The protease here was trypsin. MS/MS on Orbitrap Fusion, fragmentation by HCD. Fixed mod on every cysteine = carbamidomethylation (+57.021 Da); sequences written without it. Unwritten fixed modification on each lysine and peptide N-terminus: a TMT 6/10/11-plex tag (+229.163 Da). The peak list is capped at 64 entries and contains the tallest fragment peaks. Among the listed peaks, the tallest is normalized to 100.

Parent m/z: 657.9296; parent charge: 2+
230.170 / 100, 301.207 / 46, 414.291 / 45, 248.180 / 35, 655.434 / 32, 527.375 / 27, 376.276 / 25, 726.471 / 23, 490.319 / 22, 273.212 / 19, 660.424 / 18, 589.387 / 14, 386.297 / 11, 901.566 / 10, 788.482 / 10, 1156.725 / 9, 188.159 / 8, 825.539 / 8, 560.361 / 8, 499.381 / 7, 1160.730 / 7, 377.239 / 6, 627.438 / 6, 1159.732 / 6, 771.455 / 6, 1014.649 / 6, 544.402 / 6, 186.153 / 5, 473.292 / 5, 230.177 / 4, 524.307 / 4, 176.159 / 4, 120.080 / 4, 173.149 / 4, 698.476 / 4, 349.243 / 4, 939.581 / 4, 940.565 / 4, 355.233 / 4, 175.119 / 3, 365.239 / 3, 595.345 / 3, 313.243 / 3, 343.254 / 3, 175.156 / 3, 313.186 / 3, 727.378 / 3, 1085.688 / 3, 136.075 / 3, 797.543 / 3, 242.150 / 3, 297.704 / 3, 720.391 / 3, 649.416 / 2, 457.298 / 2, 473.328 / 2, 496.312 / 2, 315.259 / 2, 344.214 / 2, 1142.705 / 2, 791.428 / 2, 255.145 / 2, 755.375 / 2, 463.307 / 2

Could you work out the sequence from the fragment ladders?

Taking the precursor at m/z 657.9296 with its charge of 2+, we get a neutral mass of 1313.845 Da.

Stepping through the y ions from the C-terminus, beginning from water plus a proton (19.018):
y1 376.276: +357.258 = K(+229.16)
y2 490.319: +114.043 = N
y3 589.387: +99.068 = V
y4 660.424: +71.037 = A
y5 788.482: +128.058 = Q
y6 901.566: +113.084 = L/I
y7 1014.649: +113.083 = L/I
Last y ion to whole peptide (MH+): 300.20 = A with the terminal +229.16

Reading from the N-terminal end, the b series starts at a proton (1.007):
b1 301.207: +300.200 = A with the terminal +229.16
b2 414.291: +113.084 = L/I
b3 527.375: +113.084 = L/I
b4 655.434: +128.059 = Q
b5 726.471: +71.037 = A
b6 825.539: +99.068 = V
b7 939.581: +114.042 = N
From the last b ion up to MH+ less water: 357.26 = K(+229.16)

The peptide in the match is ALLQAVNK, at 1313.844 Da by calculation. The masses do not tell L from I, so that choice is not read from the ladders.

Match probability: 0.99
Assigned peaks: y1 = 376.276, y2 = 490.319, y3 = 589.387, y4 = 660.424, y5 = 788.482, y6 = 901.566, y7 = 1014.649, b1 = 301.207, b2 = 414.291, b3 = 527.375, b4 = 655.434, b5 = 726.471, b6 = 825.539, b7 = 939.581, y2-NH3 = 473.292, y5-NH3 = 771.455, a1 = 273.212, a2 = 386.297, a3 = 499.381, a4 = 627.438, a5 = 698.476, a6 = 797.543, prec-NH3^2+ = 649.416, LQ internal = 242.150, LQA internal = 313.186, LLQ internal = 355.233, whole tag = 230.170